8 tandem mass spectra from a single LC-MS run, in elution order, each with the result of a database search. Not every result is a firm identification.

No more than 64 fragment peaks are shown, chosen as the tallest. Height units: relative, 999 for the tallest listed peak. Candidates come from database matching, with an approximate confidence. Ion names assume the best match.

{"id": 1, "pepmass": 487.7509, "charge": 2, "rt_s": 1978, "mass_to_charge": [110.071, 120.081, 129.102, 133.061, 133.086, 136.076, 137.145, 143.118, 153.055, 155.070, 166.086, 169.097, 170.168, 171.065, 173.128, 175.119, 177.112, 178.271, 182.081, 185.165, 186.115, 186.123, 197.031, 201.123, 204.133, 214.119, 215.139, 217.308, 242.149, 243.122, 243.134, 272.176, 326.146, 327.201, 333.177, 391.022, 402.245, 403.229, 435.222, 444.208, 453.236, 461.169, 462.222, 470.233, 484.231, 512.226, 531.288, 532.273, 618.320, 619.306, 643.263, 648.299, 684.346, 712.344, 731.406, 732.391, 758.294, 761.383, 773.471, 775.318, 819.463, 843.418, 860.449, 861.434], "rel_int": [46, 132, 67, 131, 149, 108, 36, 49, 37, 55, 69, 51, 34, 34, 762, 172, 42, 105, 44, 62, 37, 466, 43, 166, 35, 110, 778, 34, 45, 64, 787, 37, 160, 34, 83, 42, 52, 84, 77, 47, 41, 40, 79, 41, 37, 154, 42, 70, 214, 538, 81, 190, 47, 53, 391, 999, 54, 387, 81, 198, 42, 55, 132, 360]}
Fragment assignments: {"186.123": "a2", "761.383": "y6", "648.299": "y5", "860.449": "y7", "214.119": "b2", "333.177": "y3", "462.222": "y4", "129.102": "y1-H2O", "843.418": "y7-NH3", "444.208": "y4-H2O", "204.133": "y2", "327.201": "b3"}
Candidates, best first: {"NVLWEEGK": "fairly confident"}
Modifications: none
Intensity explained: 17%
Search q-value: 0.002

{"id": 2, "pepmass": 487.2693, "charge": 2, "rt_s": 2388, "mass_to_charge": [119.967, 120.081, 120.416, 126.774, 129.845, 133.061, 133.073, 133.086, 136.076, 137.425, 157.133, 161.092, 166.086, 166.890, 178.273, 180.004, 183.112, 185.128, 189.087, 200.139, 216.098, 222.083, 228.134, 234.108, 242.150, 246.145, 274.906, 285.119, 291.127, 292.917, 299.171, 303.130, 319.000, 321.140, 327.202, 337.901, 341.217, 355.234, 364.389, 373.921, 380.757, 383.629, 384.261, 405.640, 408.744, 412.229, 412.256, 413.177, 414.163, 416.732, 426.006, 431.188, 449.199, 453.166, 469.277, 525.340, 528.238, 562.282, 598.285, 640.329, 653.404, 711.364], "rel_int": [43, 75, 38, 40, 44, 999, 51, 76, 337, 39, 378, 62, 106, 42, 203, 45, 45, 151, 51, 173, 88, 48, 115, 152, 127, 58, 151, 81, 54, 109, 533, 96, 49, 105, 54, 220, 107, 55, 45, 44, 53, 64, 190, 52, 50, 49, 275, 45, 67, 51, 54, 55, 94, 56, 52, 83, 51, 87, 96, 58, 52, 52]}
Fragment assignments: {"133.061": "y1", "299.171": "b3", "157.133": "a2", "412.256": "b4", "384.261": "a4", "200.139": "int(LN-CO)", "234.108": "y2", "185.128": "b2", "242.150": "int(LQ)", "228.134": "int(LN)", "341.217": "int(LNI)", "321.140": "y3", "303.130": "y3-H2O", "449.199": "y4", "216.098": "y2-H2O", "562.282": "y5", "525.340": "b5", "161.092": "int(ST-CO)", "431.188": "y4-H2O", "355.234": "int(ILQ)", "469.277": "int(NILQ)", "189.087": "int(ST)"}
Candidates, best first: {"ALNILQSTN": "confident"}
Modifications: none
Intensity explained: 58%
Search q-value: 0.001

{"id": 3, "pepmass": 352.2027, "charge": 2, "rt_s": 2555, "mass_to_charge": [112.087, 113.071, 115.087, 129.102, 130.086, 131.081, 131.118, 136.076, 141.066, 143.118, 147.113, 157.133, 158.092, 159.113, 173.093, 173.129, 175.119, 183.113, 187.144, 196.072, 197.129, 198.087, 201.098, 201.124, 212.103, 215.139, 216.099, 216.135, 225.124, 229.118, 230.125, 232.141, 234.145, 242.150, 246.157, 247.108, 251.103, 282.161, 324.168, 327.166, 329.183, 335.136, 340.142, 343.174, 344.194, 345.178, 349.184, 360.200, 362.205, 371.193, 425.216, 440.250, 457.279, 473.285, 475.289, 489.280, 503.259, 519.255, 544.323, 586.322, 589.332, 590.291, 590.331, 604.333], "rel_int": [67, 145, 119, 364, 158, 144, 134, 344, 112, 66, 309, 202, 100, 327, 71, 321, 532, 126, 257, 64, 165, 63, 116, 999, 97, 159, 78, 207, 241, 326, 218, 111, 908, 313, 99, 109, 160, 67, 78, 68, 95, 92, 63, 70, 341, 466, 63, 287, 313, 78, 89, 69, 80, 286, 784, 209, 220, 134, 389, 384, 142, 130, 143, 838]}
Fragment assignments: {"175.119": "y1", "544.323": "y5", "360.200": "y3", "473.285": "y4", "131.081": "a2", "141.066": "b2-H2O", "232.141": "y2", "158.092": "y1-NH3", "212.103": "b3-H2O", "343.174": "y3-NH3", "112.087": "imm. R-NH3"}
Candidates, best first: {"GTALQGR at M+1": "fairly confident"}
Modifications: none
Intensity explained: 15%
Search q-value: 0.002

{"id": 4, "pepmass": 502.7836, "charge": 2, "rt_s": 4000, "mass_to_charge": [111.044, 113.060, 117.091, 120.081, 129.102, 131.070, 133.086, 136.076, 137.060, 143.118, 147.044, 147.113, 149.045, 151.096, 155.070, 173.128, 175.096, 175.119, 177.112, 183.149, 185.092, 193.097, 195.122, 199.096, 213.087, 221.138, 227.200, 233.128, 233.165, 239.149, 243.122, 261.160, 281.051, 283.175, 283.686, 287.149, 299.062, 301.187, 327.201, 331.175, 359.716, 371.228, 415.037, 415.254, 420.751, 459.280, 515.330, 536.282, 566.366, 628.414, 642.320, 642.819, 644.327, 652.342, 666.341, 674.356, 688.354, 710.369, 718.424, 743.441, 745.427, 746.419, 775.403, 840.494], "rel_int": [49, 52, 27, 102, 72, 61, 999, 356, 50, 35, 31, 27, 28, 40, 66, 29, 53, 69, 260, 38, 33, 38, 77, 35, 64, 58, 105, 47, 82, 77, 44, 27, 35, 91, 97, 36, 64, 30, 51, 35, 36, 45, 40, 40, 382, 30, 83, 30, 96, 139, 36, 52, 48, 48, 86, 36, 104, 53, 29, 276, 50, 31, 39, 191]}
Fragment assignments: {"420.751": "y7++", "136.076": "imm. Y", "743.441": "y6", "840.494": "y7", "628.414": "y5", "515.330": "y4", "175.119": "y1", "233.128": "a2"}
Candidates, best first: {"YPDLNLIR at M+1": "fairly confident"}
Modifications: none
Intensity explained: 28%
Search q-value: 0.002

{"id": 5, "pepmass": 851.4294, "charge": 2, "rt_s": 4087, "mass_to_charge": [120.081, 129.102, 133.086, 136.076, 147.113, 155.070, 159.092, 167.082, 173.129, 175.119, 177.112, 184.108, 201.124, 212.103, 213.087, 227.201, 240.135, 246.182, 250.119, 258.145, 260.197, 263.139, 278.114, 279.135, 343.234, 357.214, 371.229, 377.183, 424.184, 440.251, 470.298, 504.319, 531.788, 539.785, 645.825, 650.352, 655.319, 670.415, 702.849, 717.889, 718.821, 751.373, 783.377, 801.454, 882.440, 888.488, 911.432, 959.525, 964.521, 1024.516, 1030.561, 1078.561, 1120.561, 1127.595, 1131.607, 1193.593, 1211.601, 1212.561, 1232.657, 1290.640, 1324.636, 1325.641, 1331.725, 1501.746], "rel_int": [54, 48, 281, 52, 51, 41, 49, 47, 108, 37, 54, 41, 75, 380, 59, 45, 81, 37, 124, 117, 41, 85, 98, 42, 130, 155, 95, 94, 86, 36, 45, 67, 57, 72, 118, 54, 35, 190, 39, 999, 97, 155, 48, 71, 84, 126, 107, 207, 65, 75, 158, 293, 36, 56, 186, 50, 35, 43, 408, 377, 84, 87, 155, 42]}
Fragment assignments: {"1290.640": "y11", "1078.561": "y9", "751.373": "y13++", "357.214": "y3-H2O", "645.825": "y11++", "173.129": "a2", "424.184": "int(PNPD)", "882.440": "y7", "201.124": "b2", "539.785": "y9++", "120.081": "imm. F", "650.352": "y5", "147.113": "y1", "1193.593": "y10", "129.102": "y1-H2O", "1501.746": "y13", "260.197": "y2", "702.849": "y12++"}
Candidates, best first: {"TVPNPDPVTMFQDIK": "confident"}
Modifications: none
Intensity explained: 26%
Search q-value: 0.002

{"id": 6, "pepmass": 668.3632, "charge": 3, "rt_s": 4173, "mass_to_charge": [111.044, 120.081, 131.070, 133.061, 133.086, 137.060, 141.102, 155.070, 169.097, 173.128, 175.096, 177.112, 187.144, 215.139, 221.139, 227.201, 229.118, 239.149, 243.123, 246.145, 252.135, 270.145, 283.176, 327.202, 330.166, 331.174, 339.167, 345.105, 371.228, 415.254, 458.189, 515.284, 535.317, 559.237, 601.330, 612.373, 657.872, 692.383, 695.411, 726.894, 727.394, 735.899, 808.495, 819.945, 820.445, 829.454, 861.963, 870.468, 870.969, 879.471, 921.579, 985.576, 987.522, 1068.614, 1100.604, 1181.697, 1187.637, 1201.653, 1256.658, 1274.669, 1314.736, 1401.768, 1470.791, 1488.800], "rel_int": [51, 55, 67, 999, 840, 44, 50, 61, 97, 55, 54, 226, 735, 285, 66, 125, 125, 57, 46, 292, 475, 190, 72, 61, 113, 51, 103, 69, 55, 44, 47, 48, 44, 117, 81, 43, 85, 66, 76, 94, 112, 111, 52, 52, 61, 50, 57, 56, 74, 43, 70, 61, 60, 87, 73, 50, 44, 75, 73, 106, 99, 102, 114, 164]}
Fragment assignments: {"133.061": "y1", "187.144": "a2", "246.145": "y2", "215.139": "b2", "229.118": "y2-NH3", "559.237": "b5", "330.166": "b3", "1314.736": "y12-NH3", "657.872": "y12-NH3++", "870.969": "b16-H2O++ isotope", "345.105": "int(DND)", "820.445": "b15-H2O++ isotope", "870.468": "b16-H2O++", "819.945": "b15-H2O++", "458.189": "int(LDND)", "879.471": "b16++"}
Candidates, best first: {"TLDNDIM[Oxidation]LIKLSSPVTLN": "leaning"}

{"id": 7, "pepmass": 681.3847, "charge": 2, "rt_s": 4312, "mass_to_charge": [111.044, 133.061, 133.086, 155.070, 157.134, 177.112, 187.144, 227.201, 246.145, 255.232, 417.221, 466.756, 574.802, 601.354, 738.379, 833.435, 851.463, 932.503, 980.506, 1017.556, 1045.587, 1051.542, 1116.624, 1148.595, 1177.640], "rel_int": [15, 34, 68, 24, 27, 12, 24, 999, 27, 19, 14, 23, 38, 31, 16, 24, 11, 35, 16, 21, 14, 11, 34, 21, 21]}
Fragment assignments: {"133.061": "y1", "1116.624": "b11", "157.134": "a2", "246.145": "y2", "1177.640": "y11", "1017.556": "b10"}
Candidates, best first: {"AIPSLHGPLMVLN": "leaning"}

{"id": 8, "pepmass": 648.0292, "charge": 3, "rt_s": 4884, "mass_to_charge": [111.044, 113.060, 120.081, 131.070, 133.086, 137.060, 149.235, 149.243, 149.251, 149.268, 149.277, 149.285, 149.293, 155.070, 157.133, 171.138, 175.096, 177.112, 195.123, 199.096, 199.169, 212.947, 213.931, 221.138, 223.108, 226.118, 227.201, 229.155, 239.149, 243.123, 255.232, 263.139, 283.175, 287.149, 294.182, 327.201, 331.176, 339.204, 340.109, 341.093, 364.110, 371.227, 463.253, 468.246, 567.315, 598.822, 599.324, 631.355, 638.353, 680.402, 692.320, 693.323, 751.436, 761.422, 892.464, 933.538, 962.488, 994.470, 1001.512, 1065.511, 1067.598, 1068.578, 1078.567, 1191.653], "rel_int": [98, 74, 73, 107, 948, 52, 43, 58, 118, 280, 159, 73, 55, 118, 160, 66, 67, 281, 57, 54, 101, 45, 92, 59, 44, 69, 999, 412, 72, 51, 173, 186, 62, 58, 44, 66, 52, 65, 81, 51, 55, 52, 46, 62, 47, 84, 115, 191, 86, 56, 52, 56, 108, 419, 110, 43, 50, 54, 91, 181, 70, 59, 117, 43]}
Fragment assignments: {"761.422": "y6", "157.133": "a2", "1078.567": "y9", "892.464": "y7", "751.436": "b7", "638.353": "b6", "120.081": "imm. F", "294.182": "y2", "1191.653": "y10", "933.538": "b9-H2O"}
Candidates, best first: {"AIDPQLLLSVMPQLEFK": "fairly confident"}
Modifications: none
Intensity explained: 15%
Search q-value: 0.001

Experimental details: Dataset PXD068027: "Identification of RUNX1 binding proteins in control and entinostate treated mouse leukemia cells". This one is from Mus musculus. Recorded for this sample: strain: CM+ leukemia cells (Cbfb+/56M, Mx1-Cre+), mixed C57BL/6;129S background; material: leukemia cells, nuclear lysate; health: acute myeloid leukemia; treatment: vehicle (DMSO); time: 24 h; extract: anti-RUNX1 immunoprecipitation. The digestion used trypsin. Acquisition: HCD on Orbitrap Fusion Lumos.